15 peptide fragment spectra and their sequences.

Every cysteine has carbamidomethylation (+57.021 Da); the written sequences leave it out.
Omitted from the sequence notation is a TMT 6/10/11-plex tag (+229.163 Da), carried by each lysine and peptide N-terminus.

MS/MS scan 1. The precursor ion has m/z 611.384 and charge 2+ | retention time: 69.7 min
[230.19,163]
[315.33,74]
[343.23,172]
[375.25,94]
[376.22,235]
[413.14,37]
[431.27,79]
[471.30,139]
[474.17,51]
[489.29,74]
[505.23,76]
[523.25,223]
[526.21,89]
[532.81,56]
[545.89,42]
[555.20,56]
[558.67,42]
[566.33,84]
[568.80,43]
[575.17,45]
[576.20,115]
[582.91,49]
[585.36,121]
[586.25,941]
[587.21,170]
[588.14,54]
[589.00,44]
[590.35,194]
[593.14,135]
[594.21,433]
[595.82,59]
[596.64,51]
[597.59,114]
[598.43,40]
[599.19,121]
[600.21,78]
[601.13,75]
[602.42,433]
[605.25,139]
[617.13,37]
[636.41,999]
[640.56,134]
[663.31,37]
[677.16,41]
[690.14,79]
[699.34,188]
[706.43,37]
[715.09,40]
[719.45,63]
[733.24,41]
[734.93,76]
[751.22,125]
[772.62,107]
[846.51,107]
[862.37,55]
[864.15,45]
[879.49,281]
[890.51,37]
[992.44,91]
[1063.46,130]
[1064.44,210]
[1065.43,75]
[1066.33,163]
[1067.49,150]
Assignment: LAGDFLK - 0.90
Labelled peaks: 315.33 -> a1, 343.23 -> b1, 376.22 -> y1, 471.30 -> b3, 489.29 -> y2, 586.25 -> b4, 587.21 -> b4 13C, 602.42 -> parent-H2O^2, 636.41 -> y3, 846.51 -> b6, 862.37 -> y6-NH3, 879.49 -> y6

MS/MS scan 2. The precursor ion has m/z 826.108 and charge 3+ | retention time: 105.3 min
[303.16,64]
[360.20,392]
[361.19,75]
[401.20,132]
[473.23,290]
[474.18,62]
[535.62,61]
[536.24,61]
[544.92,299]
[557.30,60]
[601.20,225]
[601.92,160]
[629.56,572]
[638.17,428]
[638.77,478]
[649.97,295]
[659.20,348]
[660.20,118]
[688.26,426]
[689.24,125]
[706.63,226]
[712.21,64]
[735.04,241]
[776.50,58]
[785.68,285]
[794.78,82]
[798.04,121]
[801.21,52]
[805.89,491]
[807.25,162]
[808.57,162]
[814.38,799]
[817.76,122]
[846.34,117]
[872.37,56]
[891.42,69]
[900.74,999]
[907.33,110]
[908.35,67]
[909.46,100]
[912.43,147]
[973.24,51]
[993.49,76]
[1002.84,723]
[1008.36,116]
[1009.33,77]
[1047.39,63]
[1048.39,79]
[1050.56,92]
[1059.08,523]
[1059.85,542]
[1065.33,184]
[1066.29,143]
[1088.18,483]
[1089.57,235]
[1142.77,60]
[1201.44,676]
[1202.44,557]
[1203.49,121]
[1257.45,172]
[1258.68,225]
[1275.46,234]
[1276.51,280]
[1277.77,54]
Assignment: VVEMPSTDLPLGTTFWLGQR - 0.99
Labelled peaks: 303.16 -> y2, 360.20 -> y3, 361.19 -> y3 13C, 473.23 -> y4, 474.18 -> y4 13C, 557.30 -> b3, 638.77 -> y11^2, 649.97 -> b10^2, 659.20 -> y5, 660.20 -> y5 13C, 688.26 -> b4, 689.24 -> b4 13C, 706.63 -> b11^2, 735.04 -> b12^2, 776.50 -> b13-H2O^2, 785.68 -> b13^2, 846.34 -> y15^2, 872.37 -> b6, 907.33 -> y7, 908.35 -> y7 13C, 909.46 -> b15^2, 973.24 -> b7, 993.49 -> b16-H2O^2, 1002.84 -> b16^2, 1008.36 -> y8, 1009.33 -> y8 13C, 1047.39 -> y9-H2O, 1048.39 -> y9-NH3, 1059.08 -> b17^2, 1065.33 -> y9, 1066.29 -> y9 13C, 1201.44 -> b9, 1202.44 -> b9 13C, 1275.46 -> y11

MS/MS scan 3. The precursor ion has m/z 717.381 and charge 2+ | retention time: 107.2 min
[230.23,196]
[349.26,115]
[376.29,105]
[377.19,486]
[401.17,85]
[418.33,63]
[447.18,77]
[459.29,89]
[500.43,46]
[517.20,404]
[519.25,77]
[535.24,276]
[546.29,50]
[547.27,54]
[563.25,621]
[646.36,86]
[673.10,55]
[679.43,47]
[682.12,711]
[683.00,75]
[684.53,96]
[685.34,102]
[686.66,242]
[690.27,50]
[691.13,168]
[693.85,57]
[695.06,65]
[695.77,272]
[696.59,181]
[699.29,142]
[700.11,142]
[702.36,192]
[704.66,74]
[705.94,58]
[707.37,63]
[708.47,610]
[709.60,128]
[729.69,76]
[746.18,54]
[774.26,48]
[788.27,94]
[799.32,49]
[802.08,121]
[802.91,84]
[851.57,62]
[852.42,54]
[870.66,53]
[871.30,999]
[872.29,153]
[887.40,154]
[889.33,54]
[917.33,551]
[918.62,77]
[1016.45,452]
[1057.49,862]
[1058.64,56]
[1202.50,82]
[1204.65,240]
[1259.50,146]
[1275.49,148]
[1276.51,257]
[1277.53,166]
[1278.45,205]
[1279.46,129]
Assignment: FWPQEVWGR - 0.99
Labelled peaks: 349.26 -> a1, 377.19 -> b1, 401.17 -> y3-NH3, 418.33 -> y3, 517.20 -> y4, 535.24 -> a2, 563.25 -> b2, 646.36 -> y5, 708.47 -> parent-H2O^2, 774.26 -> y6, 788.27 -> b4, 871.30 -> y7, 872.29 -> y7 13C, 889.33 -> a5, 917.33 -> b5, 1016.45 -> b6, 1057.49 -> y8, 1058.64 -> y8 13C, 1202.50 -> b7, 1259.50 -> b8

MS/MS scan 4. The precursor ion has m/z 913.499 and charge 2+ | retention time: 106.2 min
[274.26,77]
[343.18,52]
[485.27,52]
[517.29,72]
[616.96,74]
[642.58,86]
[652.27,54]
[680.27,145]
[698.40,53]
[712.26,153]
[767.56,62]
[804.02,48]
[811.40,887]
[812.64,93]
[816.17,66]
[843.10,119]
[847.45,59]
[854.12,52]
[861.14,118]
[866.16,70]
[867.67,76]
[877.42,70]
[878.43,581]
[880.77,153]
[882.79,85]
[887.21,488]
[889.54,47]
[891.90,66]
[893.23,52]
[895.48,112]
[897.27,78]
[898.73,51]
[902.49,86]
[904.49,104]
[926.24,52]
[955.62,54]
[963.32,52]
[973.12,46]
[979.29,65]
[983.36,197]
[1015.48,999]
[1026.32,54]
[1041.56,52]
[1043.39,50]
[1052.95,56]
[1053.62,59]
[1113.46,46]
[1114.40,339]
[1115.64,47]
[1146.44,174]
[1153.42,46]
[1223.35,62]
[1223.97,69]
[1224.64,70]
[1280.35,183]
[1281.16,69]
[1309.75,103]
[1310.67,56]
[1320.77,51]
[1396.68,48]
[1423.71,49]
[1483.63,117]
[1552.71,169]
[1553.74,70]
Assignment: LSSYYGDVPVIEVR - 0.99
Labelled peaks: 274.26 -> y2, 343.18 -> b1, 517.29 -> b3, 652.27 -> a4, 680.27 -> b4, 712.26 -> y6, 811.40 -> y7, 843.10 -> b5, 904.49 -> parent-H2O^2, 983.36 -> y9, 1015.48 -> b7, 1114.40 -> b8, 1146.44 -> y10, 1309.75 -> y11, 1396.68 -> y12, 1423.71 -> b11, 1483.63 -> y13, 1552.71 -> b12, 1553.74 -> b12 13C

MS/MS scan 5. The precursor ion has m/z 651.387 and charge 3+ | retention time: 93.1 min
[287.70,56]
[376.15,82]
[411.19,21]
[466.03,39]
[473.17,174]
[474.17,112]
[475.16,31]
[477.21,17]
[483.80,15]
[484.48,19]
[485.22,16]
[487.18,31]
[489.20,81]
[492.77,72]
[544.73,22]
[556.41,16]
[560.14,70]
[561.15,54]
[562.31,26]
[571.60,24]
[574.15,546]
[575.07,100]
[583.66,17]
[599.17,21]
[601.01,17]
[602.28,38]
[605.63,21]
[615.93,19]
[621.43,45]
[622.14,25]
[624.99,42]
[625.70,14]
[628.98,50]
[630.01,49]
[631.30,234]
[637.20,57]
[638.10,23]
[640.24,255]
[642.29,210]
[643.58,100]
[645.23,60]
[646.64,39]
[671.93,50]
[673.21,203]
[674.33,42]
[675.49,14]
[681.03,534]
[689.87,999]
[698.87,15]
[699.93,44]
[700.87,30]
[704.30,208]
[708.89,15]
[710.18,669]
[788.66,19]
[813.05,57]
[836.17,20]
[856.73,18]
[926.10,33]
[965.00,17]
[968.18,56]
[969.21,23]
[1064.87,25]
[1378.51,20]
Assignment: LSPDPQTPTLVPTK - 0.90
Labelled peaks: 287.70 -> y3^2, 376.15 -> y1, 492.77 -> y7^2, 574.15 -> y3, 575.07 -> y3 13C, 631.30 -> b10-H2O^2, 640.24 -> b10^2, 642.29 -> b4, 673.21 -> y4, 674.33 -> y4 13C, 681.03 -> b11-H2O^2, 689.87 -> b11^2, 704.30 -> y11-H2O^2, 968.18 -> b7, 969.21 -> b7 13C, 1378.51 -> b11

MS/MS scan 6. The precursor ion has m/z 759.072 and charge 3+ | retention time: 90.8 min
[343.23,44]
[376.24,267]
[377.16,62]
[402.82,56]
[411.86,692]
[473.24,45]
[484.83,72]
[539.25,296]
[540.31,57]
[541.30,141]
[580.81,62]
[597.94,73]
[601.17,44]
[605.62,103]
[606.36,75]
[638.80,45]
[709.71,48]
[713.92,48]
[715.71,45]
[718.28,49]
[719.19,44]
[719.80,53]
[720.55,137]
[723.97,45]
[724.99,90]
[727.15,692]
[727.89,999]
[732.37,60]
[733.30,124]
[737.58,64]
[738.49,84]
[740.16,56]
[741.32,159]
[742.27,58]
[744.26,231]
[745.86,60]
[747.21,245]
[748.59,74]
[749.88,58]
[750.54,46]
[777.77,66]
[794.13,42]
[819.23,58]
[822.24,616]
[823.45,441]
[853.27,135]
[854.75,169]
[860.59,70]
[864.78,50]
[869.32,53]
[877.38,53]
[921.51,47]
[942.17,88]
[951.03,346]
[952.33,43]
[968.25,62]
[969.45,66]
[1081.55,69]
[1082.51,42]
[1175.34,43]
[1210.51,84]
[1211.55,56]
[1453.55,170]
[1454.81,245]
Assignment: INPADIDLENEPWYK - 0.99
Labelled peaks: 343.23 -> b1, 376.24 -> y1, 377.16 -> y1 13C, 411.86 -> y4^2, 484.83 -> b7^2, 539.25 -> y2, 540.31 -> y2 13C, 541.30 -> b8^2, 605.62 -> b9^2, 718.28 -> b11-H2O^2, 724.99 -> y3, 727.15 -> b11^2, 740.16 -> b5, 822.24 -> y4, 853.27 -> b6, 968.25 -> b7, 1081.55 -> b8, 1082.51 -> b8 13C, 1210.51 -> b9, 1211.55 -> b9 13C, 1453.55 -> b11

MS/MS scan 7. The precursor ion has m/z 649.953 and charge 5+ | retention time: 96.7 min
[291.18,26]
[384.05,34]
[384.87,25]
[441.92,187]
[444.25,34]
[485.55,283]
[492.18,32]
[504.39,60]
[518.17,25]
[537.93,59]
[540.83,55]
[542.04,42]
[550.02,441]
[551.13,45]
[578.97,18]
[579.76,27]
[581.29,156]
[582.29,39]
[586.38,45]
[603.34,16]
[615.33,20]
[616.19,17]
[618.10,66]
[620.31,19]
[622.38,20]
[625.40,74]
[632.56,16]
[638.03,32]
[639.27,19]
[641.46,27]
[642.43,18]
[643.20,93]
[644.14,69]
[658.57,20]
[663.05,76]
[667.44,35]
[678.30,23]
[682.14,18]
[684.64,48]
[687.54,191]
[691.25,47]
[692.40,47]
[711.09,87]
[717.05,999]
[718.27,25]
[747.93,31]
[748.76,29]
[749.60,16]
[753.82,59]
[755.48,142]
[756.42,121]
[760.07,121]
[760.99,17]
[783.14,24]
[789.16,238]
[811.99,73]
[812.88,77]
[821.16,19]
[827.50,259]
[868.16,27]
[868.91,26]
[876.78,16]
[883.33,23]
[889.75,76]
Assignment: TLHWDTDPSVLQLHSDSDLGRGPIK - 0.99
Labelled peaks: 441.92 -> b5^2, 444.25 -> b2, 485.55 -> y7^2, 550.02 -> b7^2, 581.29 -> b3, 582.29 -> b3 13C, 643.20 -> y4, 687.54 -> y11^2, 717.05 -> y18^3, 755.48 -> y19^3 or y12^2, 760.07 -> b18^3, 789.16 -> y20^3, 827.50 -> y21^3

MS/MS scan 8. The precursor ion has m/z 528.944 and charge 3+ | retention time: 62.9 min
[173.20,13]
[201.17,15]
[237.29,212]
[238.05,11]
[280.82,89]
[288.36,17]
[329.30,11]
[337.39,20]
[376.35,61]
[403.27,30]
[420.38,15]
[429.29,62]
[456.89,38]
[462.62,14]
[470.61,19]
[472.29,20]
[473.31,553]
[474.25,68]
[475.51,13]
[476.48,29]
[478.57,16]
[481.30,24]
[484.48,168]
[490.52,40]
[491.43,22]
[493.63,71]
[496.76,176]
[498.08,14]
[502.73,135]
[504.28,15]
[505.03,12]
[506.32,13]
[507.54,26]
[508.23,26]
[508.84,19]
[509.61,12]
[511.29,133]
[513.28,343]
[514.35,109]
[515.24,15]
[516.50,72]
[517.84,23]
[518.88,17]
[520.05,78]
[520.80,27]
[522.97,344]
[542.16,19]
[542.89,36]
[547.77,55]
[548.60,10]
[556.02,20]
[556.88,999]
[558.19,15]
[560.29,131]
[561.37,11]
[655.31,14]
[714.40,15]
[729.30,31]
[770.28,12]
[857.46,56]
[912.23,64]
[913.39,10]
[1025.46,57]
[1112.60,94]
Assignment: SDSDYDLSPK - 0.99
Labelled peaks: 237.29 -> y2^2, 280.82 -> y3^2, 376.35 -> y1, 456.89 -> b6^2, 473.31 -> y2, 474.25 -> y2 13C, 476.48 -> y6^2, 513.28 -> b7^2, 522.97 -> parent-H2O^3, 547.77 -> b8-H2O^2, 556.88 -> b8^2, 560.29 -> y3, 561.37 -> y3 13C, 912.23 -> b6, 913.39 -> b6 13C, 1025.46 -> b7, 1112.60 -> b8

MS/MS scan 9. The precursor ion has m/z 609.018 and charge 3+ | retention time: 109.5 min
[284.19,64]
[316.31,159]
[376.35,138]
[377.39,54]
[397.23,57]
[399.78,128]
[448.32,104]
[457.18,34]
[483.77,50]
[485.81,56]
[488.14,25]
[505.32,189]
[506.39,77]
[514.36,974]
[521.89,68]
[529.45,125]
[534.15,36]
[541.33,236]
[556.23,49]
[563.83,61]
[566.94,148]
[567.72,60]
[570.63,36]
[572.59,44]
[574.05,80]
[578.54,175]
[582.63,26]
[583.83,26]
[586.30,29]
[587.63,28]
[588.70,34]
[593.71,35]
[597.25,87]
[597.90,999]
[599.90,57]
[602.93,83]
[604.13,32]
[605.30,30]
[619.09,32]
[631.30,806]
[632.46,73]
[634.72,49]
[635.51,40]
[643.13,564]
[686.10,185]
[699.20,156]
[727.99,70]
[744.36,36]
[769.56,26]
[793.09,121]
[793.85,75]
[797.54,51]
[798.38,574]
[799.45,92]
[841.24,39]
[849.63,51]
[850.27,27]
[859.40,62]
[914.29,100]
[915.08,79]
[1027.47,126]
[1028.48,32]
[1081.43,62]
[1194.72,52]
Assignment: NLLEVPADLPPYVR - 0.99
Labelled peaks: 316.31 -> y5^2 or a1, 399.78 -> b5^2, 448.32 -> b6^2, 457.18 -> b2, 483.77 -> b7^2, 505.32 -> y9-H2O^2, 514.36 -> y9^2, 534.15 -> y4, 541.33 -> b8^2, 563.83 -> y10^2, 597.90 -> b9^2, 602.93 -> parent-H2O^3, 631.30 -> y5, 632.46 -> y5 13C, 686.10 -> b11-H2O^2, 699.20 -> b4, 744.36 -> y6, 798.38 -> b5, 799.45 -> b5 13C, 859.40 -> y7, 1027.47 -> y9, 1028.48 -> y9 13C, 1081.43 -> b8, 1194.72 -> b9

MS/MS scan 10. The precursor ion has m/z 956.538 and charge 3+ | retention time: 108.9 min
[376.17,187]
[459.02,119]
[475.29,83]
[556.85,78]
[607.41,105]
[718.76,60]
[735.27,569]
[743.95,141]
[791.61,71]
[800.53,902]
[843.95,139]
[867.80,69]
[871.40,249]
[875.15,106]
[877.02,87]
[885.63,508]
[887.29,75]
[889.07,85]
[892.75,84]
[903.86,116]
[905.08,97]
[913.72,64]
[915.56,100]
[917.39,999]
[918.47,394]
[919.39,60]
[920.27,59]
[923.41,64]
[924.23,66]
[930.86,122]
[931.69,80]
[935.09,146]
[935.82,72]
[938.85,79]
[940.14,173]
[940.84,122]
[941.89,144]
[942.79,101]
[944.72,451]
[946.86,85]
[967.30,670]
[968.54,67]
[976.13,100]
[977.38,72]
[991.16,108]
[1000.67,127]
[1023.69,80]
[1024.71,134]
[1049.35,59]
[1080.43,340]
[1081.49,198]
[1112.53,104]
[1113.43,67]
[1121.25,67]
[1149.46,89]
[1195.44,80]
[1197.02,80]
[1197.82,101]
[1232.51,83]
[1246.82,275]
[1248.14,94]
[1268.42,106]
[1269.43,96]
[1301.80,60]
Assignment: LLLAGGTSGITSWLSTYPMDVVK - 0.90
Labelled peaks: 376.17 -> y1, 475.29 -> y2, 607.41 -> b11^2, 743.95 -> b13^2, 791.61 -> b14-H2O^2, 800.53 -> b14^2, 843.95 -> b15^2, 885.63 -> b16-H2O^2, 917.39 -> y6, 918.47 -> y6 13C, 935.09 -> y14^2, 967.30 -> b17-H2O^2, 976.13 -> b17^2, 1024.71 -> b18^2, 1080.43 -> y7, 1081.49 -> y7 13C, 1112.53 -> b10, 1113.43 -> b10 13C, 1197.02 -> b21^2, 1246.82 -> b22^2, 1268.42 -> y9, 1269.43 -> y9 13C

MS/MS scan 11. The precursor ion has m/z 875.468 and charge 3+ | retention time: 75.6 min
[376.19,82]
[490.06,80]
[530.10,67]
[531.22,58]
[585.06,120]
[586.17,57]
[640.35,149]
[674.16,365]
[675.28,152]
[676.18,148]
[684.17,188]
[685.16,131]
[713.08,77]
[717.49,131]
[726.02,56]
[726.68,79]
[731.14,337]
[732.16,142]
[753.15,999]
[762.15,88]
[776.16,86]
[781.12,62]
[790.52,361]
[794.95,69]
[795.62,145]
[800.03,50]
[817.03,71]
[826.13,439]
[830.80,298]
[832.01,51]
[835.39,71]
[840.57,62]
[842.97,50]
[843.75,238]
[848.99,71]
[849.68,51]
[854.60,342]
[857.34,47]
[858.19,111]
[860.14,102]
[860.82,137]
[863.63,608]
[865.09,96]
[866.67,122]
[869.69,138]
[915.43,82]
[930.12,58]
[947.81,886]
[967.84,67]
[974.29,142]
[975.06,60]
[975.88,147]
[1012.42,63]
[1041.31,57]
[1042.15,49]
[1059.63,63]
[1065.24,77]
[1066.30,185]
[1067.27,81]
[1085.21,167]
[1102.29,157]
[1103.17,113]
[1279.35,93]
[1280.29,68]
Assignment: STLSATSAFAIATAGANEGPSNK - 0.90
Labelled peaks: 376.19 -> y1, 490.06 -> y2, 640.35 -> b11^2, 674.16 -> y4, 675.28 -> y4 13C, 717.49 -> b13-H2O^2, 731.14 -> y5, 732.16 -> y5 13C, 762.15 -> b14^2 or a6, 790.52 -> b15^2, 826.13 -> b16^2, 860.14 -> y6, 947.81 -> b18^2, 974.29 -> y7, 975.88 -> b19^2, 1102.29 -> y9, 1103.17 -> y9 13C, 1279.35 -> b11, 1280.29 -> b11 13C

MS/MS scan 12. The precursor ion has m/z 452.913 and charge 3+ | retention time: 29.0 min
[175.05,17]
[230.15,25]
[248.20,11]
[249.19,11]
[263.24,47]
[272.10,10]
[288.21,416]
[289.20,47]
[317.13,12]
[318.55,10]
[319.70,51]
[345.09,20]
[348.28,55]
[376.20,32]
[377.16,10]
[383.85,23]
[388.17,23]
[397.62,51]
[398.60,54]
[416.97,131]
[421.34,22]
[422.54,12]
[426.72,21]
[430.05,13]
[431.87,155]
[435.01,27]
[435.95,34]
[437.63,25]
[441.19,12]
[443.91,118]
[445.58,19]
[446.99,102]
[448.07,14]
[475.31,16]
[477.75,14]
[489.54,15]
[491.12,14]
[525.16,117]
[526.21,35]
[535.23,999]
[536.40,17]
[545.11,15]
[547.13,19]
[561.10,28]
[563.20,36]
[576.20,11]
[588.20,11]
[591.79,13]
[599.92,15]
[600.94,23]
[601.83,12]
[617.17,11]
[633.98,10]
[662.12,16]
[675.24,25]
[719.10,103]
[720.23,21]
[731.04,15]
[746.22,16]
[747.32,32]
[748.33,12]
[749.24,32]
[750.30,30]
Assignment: SAHIGVCDIR - 0.99
Labelled peaks: 263.24 -> b3^2, 288.21 -> y2, 319.70 -> b4^2, 348.28 -> b5^2, 388.17 -> b2, 397.62 -> b6^2, 416.97 -> y7^2, 446.99 -> parent-H2O^3, 525.16 -> b3, 526.21 -> b3 13C, 535.23 -> b8^2, 563.20 -> y4, 719.10 -> y6, 720.23 -> y6 13C

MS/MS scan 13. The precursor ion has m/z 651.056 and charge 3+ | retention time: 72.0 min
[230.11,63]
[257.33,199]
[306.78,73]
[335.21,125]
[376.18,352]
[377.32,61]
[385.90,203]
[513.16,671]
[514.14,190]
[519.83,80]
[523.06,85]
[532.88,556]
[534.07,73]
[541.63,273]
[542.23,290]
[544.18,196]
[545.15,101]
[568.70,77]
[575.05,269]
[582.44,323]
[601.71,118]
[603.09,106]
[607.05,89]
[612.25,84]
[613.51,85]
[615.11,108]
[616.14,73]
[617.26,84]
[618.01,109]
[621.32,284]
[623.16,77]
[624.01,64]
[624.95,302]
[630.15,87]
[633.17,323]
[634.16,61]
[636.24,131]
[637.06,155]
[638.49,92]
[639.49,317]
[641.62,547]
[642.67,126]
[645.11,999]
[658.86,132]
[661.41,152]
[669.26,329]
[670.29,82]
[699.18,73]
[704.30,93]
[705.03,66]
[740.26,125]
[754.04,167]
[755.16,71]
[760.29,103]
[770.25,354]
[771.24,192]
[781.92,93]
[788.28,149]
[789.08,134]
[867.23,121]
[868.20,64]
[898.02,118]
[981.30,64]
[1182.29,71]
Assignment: WQPLLNTVTGVHK - 0.99
Labelled peaks: 306.78 -> y3^2, 335.21 -> y4^2, 376.18 -> y1, 377.32 -> y1 13C, 513.16 -> y2, 514.14 -> y2 13C, 532.88 -> b7-H2O^2, 541.63 -> b7^2, 544.18 -> b2, 582.44 -> b8-H2O^2, 612.25 -> y3, 623.16 -> b3-H2O, 641.62 -> b9^2, 645.11 -> parent-H2O^3, 661.41 -> b10-H2O^2, 669.26 -> y4, 704.30 -> y11^2, 770.25 -> y5, 771.24 -> y5 13C, 788.28 -> b12^2, 981.30 -> b6

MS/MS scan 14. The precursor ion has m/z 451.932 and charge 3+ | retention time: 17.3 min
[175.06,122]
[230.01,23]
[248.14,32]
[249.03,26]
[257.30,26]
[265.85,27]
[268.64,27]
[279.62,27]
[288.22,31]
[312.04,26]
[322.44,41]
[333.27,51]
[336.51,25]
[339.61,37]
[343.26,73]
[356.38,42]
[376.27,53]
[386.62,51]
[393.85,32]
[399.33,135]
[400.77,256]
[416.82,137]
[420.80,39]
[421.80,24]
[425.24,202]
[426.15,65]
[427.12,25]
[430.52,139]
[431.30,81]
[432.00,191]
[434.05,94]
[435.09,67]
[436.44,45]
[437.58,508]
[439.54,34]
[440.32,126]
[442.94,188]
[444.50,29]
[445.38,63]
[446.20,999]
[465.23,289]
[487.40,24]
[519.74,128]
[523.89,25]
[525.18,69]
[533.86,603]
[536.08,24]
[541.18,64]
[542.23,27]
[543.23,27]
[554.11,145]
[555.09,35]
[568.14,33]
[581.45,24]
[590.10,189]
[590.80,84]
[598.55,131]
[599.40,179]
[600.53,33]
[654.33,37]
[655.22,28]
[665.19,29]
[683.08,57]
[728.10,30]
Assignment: RATLEEHLR - 0.99
Labelled peaks: 175.06 -> y1, 288.22 -> y2, 400.77 -> b5^2, 425.24 -> y3, 426.15 -> y3 13C, 440.32 -> b2-NH3 or y7-H2O^2, 446.20 -> parent-H2O^3, 465.23 -> b6^2, 533.86 -> b7^2, 554.11 -> y4, 555.09 -> y4 13C, 590.10 -> b8^2

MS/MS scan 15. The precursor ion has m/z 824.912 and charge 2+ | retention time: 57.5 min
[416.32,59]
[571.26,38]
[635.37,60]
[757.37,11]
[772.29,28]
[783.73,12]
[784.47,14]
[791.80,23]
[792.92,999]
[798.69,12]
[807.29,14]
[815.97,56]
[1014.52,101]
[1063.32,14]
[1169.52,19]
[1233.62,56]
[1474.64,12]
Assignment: ADGLGGQADLM[Oxidation]AER - 0.90
Labelled peaks: 416.32 -> b2, 635.37 -> y5, 815.97 -> parent-H2O^2, 1014.52 -> b9, 1233.62 -> y12, 1474.64 -> b13

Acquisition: The analysed material came from Mus musculus. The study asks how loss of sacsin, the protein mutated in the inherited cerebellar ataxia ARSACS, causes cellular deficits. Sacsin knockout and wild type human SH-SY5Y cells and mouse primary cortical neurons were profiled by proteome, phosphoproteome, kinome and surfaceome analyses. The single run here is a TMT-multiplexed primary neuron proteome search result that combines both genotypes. Proteolytic enzyme: trypsin. Tandem mass spectra were obtained by CID. Fragment tolerance: 0.5 m/z.